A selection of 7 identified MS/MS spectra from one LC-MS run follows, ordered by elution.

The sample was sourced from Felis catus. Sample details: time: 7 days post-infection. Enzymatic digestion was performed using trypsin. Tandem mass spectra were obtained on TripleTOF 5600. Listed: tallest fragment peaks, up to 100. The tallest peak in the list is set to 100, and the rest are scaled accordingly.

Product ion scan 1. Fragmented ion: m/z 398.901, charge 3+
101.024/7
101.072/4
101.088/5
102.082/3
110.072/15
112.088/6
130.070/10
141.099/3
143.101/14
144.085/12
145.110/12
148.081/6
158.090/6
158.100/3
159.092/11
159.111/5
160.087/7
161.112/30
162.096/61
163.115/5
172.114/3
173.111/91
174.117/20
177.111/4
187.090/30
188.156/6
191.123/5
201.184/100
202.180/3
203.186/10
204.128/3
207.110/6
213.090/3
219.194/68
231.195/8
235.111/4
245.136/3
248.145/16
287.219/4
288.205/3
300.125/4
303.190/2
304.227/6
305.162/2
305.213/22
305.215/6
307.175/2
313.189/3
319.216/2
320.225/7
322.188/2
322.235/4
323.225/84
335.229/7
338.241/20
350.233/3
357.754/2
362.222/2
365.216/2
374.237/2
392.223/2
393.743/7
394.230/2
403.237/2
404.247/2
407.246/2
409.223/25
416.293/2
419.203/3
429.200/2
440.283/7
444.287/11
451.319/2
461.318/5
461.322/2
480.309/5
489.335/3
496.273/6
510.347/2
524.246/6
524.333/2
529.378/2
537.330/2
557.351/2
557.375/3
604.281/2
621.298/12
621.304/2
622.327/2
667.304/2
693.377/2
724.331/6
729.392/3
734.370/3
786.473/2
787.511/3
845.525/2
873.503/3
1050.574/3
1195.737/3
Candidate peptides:
  (itraq8)-RLPDSFR - probable, 90%
Bond coverage: 5 of 6
Ion assignments: [(322.188, "y2+"), (409.223, "y3+"), (524.246, "y4+"), (621.298, "y5+"), (734.370, "y6+"), (461.318, "b1+"), (786.473, "b4+"), (393.743, "b4++"), (873.503, "b5+"), (158.090, "y1-NH3+"), (305.162, "y2-NH3+"), (604.281, "y5-NH3+"), (557.375, "b2-NH3+"), (112.088, "imm(R-NH3)"), (305.213, "intact tag")]

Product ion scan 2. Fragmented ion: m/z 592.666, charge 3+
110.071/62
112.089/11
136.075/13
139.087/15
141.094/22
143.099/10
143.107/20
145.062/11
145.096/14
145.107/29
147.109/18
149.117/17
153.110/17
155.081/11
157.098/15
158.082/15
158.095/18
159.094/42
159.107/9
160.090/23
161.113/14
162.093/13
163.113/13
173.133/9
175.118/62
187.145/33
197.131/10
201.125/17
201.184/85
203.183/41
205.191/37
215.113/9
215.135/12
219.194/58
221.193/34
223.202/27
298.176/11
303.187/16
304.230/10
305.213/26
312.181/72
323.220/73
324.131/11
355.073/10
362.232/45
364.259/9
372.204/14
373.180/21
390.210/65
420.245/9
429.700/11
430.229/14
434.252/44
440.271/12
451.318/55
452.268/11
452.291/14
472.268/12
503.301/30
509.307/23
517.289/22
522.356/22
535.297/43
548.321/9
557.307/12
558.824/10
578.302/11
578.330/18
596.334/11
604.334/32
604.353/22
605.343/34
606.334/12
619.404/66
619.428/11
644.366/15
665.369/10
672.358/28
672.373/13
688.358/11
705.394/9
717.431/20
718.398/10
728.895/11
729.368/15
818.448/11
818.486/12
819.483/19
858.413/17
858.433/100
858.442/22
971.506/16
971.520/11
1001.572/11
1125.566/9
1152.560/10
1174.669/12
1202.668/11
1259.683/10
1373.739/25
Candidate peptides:
  (itraq8)-ETHADLWPAK(itraq8) - confident, 99%
Bond coverage: 9 of 9
Protein match: Coatomer subunit beta' (COPB2, A0ABI7XSD1)
Species: Felis catus
Ion assignments: [(451.318, "y1+"), (522.356, "y2+"), (619.404, "y3+"), (434.252, "b1+"), (535.297, "b2+"), (672.358, "b3+"), (372.204, "b4++"), (858.433, "b5+"), (971.506, "b6+"), (517.289, "b2-H2O+"), (644.366, "a3+"), (324.131, "internal-HAD"), (110.071, "imm(H)"), (159.094, "imm(W)"), (305.213, "intact tag")]

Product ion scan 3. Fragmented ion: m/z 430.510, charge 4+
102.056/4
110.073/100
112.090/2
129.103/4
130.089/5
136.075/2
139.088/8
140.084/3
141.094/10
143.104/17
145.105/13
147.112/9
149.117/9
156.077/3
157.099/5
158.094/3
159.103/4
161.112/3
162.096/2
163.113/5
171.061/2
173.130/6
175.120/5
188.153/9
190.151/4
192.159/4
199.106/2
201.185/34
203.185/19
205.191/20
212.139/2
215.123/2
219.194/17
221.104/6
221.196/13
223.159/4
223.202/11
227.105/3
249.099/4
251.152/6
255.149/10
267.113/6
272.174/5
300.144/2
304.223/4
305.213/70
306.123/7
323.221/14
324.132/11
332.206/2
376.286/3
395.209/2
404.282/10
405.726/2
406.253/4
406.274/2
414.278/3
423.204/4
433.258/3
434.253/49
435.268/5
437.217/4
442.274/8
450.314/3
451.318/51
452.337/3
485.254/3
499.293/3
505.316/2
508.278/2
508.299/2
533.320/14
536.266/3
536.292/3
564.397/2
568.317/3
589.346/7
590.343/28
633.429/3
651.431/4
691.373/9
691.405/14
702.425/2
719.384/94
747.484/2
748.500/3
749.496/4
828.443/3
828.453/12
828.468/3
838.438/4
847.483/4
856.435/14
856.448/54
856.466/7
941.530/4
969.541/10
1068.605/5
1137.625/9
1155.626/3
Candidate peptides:
  (itraq8)-EVGEHLVSIK(itraq8) - confident, 99%
Bond coverage: 8 of 9
Protein match: Calponin-homology (CH) domain-containing protein (FLNB, A0ABI7YC43)
Species: Felis catus
Ion assignments: [(451.318, "y1+"), (564.397, "y2+"), (651.431, "y3+"), (434.253, "b1+"), (533.320, "b2+"), (590.343, "b3+"), (719.384, "b4+"), (856.448, "b5+"), (1068.605, "b7+"), (1155.626, "b8+"), (633.429, "y3-H2O+"), (838.438, "b5-H2O+"), (1137.625, "b8-H2O+"), (406.253, "a1+"), (828.453, "a5+"), (102.056, "imm(E)"), (110.073, "imm(H)"), (305.213, "intact tag")]

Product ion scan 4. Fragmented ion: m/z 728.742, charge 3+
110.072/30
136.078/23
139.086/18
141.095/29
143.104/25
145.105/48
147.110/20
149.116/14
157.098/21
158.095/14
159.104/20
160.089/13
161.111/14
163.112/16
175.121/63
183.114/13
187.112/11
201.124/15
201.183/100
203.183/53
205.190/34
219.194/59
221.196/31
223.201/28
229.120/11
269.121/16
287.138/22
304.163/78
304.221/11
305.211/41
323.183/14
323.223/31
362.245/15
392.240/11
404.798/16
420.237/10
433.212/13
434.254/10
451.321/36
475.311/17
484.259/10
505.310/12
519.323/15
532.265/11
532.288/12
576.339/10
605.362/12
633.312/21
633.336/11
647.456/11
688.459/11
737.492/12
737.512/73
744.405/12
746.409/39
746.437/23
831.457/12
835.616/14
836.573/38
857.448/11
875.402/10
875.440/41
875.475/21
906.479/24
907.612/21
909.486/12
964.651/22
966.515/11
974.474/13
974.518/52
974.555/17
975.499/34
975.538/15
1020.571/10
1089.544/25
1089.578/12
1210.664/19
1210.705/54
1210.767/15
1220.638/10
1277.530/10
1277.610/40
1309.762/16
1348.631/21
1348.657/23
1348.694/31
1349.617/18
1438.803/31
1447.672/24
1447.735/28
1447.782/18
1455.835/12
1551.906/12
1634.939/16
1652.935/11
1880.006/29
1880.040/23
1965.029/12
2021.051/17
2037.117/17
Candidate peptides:
  (itraq8)-K(itraq8)VAGMDVELTVEER - confident, 99%
Bond coverage: 13 of 13
Protein match: 14-3-3 domain-containing protein (YWHAE, A0ABI8AMS9)
Species: Felis catus
Ion assignments: [(175.121, "y1+"), (304.163, "y2+"), (433.212, "y3+"), (532.265, "y4+"), (633.312, "y5+"), (746.409, "y6+"), (875.440, "y7+"), (974.518, "y8+"), (1089.544, "y9+"), (1277.610, "y11+"), (1348.631, "y12+"), (1447.735, "y13+"), (737.512, "b1+"), (836.573, "b2+"), (907.612, "b3+"), (964.651, "b4+"), (1210.705, "b6+"), (1309.762, "b7+"), (1438.803, "b8+"), (1551.906, "b9+"), (1652.935, "b10+"), (158.095, "y1-NH3+"), (287.138, "y2-NH3+"), (857.448, "y7-H2O+"), (1634.939, "b10-H2O+"), (305.211, "intact tag")]

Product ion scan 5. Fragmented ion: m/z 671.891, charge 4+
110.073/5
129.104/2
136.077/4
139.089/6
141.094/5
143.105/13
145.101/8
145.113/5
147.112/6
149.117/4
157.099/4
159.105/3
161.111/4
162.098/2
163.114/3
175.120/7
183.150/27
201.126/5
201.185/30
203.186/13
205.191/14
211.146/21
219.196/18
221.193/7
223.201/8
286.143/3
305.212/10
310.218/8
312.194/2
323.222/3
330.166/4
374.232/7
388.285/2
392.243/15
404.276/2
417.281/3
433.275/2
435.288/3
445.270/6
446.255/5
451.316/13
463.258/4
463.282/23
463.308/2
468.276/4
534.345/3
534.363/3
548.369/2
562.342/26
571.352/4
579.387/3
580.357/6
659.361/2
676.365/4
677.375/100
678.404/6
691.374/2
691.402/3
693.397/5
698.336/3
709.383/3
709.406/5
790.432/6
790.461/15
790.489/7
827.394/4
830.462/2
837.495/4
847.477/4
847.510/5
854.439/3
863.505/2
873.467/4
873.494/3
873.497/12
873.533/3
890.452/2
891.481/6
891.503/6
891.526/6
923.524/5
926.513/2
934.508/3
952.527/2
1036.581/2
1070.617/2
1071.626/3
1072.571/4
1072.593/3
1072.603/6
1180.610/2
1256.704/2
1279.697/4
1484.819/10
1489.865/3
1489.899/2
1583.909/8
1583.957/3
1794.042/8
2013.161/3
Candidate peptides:
  (itraq8)-SAVDLTPIVVEDK(itraq8)EEK(itraq8) - confident, 99%
Bond coverage: 13 of 15
Protein match: DNA helicase (CHD4, A0ABI7Y6I7)
Species: Felis catus
Ion assignments: [(451.316, "y1+"), (580.357, "y2+"), (709.406, "y3+"), (571.352, "y4++"), (693.397, "y6++"), (1484.819, "y7+"), (1583.909, "y8+"), (1794.042, "y10+"), (392.243, "b1+"), (463.282, "b2+"), (562.342, "b3+"), (677.375, "b4+"), (790.461, "b5+"), (891.503, "b6+"), (691.402, "y3-H2O+"), (445.270, "b2-H2O+"), (659.361, "b4-H2O+"), (873.497, "b6-H2O+"), (435.288, "a2+"), (534.363, "a3+"), (863.505, "a6+"), (330.166, "internal-DLT"), (305.212, "intact tag")]

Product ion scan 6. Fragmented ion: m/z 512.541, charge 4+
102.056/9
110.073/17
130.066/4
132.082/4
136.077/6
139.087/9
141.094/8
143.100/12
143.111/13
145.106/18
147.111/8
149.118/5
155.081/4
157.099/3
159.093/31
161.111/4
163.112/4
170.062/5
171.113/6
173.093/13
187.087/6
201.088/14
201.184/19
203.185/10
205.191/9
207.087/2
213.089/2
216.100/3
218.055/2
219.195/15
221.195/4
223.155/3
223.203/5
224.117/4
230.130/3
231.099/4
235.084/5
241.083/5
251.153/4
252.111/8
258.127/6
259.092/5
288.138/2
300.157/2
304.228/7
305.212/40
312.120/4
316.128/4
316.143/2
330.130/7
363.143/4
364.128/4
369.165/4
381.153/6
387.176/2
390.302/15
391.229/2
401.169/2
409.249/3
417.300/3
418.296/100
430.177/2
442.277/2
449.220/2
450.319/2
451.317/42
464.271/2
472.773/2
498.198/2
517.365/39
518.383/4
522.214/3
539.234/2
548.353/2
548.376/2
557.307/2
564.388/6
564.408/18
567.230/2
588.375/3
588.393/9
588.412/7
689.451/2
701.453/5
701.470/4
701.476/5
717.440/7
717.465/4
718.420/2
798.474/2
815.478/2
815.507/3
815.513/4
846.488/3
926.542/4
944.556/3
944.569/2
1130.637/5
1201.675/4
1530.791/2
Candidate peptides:
  (itraq8)-IVAEEAWENHLK(itraq8) - confident, 99%
Bond coverage: 11 of 11
Protein match: Ubiquitin carboxyl-terminal hydrolase (USP15, A0ABI7XK19)
Species: Felis catus
Ion assignments: [(451.317, "y1+"), (564.408, "y2+"), (701.453, "y3+"), (815.507, "y4+"), (944.556, "y5+"), (472.773, "y5++"), (1130.637, "y6+"), (1201.675, "y7+"), (1530.791, "y10+"), (418.296, "b1+"), (517.365, "b2+"), (588.393, "b3+"), (717.440, "b4+"), (846.488, "b5+"), (798.474, "y4-NH3+"), (926.542, "y5-H2O+"), (464.271, "y5-NH3++"), (557.307, "y6-NH3++"), (390.302, "a1+"), (689.451, "a4+"), (171.113, "internal-VA"), (173.093, "internal-AE-CO"), (201.088, "internal-AE"), (223.155, "internal-HL-CO"), (231.099, "internal-EE-CO"), (241.083, "internal-EE-H2O"), (251.153, "internal-HL"), (252.111, "internal-NH"), (259.092, "internal-EE"), (300.157, "internal-VAE"), (312.120, "internal-AEE-H2O"), (316.128, "internal-WE"), (330.130, "internal-AEE"), (363.143, "internal-ENH-H2O"), (381.153, "internal-ENH"), (401.169, "internal-AEEA"), (567.230, "internal-WENH"), (102.056, "imm(E)"), (110.073, "imm(H)"), (159.093, "imm(W)"), (305.212, "intact tag")]

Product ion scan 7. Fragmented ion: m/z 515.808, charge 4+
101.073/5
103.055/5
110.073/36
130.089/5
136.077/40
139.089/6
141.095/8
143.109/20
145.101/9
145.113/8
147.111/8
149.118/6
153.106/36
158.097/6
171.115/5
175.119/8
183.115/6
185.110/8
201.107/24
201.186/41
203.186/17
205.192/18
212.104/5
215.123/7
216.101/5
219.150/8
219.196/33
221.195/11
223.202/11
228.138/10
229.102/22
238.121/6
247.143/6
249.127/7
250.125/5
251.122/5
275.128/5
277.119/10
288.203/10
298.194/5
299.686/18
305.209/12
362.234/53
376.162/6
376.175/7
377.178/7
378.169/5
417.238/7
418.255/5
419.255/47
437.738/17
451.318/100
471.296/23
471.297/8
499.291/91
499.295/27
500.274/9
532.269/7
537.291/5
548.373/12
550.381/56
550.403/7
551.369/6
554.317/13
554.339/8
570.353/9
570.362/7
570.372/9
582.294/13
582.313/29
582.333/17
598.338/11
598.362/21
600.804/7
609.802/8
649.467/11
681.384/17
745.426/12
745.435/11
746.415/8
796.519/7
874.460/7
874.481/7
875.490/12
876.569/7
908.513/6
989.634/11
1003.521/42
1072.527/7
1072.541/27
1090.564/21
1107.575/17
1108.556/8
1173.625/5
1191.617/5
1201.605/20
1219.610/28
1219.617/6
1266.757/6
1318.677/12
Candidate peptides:
  (itraq8)-NYVLNYLATRPK(itraq8) - confident, 99%
Bond coverage: 9 of 11
Protein match: Importin N-terminal domain-containing protein (XPO7, A0ABI7Z9S0)
Species: Felis catus
Ion assignments: [(451.318, "y1+"), (548.373, "y2+"), (876.569, "y5+"), (989.634, "y6+"), (1266.757, "y8+"), (419.255, "b1+"), (582.313, "b2+"), (681.384, "b3+"), (908.513, "b5+"), (554.317, "a2+"), (136.077, "imm(Y)")]